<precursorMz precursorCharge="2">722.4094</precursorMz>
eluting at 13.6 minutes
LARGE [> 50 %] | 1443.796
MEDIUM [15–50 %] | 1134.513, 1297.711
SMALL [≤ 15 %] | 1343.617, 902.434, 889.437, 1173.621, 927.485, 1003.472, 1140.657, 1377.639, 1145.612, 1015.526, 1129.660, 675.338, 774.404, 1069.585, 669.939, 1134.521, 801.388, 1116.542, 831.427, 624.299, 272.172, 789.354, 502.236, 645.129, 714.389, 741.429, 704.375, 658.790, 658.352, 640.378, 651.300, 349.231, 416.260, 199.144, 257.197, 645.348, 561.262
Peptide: TGRPVLVGTTSVEK
Posterior probability: 0.60
Peak labels: b11 at 1069.585, y11 at 1129.660, b13 at 1297.711

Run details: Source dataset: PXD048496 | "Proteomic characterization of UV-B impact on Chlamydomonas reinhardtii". Sample: Chlamydomonas reinhardtii. Experimental condition: material: cells, membrane-enriched pellet; treatment: UV-B; time: 16 h; medium: High Salt Medium. The proteins had been digested by trypsin. Mass spectrometer: Q Exactive HF.